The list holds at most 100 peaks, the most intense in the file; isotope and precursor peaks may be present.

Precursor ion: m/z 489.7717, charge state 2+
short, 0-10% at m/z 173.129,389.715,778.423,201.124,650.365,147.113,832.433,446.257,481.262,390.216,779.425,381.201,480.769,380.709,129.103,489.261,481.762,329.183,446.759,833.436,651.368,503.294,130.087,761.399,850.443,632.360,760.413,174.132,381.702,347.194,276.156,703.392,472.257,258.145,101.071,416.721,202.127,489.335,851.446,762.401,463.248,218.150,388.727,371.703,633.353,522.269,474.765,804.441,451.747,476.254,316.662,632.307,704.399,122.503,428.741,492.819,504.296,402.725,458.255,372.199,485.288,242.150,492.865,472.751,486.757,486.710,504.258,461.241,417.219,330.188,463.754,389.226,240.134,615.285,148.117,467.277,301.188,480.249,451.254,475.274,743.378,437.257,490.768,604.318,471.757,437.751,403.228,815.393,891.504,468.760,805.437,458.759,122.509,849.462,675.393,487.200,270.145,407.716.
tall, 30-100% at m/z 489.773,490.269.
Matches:
1. SLQFRAEK, probability 0.99
Modifications: none
Elemental formula: C43H71N13O13
Theoretical neutral mass: 977.5294 Da
Precursor error: -0.6 ppm
Explained intensity: 75%
Order taken from the database: none
Interpreted peaks:
ion	m/z
immonium Q	101.071
y1-H2O	129.103
y1-NH3	130.087
y1	147.113
y1 13C	148.117
a2	173.129
a2 13C	174.132
b2	201.124
b2 13C	202.127
internal LQ	242.150
y2-H2O	258.145
y2	276.156
a3	301.188
b3	329.183
b3 13C	330.188
y3	347.194
y6-H2O++	380.709
y6-NH3++	381.201
y6-NH3++ 13C	381.702
y6++	389.715
y6++ 13C	390.216
b7-H2O++	407.716
b7++	416.721
b7++ 13C	417.219
y7++	446.257
y7++ 13C	446.759
b4	476.254
precursor-H2O++	480.769
precursor-NH3++	481.262
precursor-NH3++ 13C	481.762
y4-H2O	485.288
precursor++	489.773
y4	503.294
internal FRAE	504.258
y4 13C	504.296
y5	650.365
y5 13C	651.368
a6	675.393
b6	703.392
b6 13C	704.399
y6-H2O	760.413
y6-NH3	761.399
y6-NH3 13C	762.401
y6	778.423
y6 13C	779.425
a7	804.441
b7	832.433
b7 13C	833.436
y7	891.504

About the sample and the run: Sample details: run type: standard. Acquired with HCD fragmentation. Sample: chemically synthesised peptides.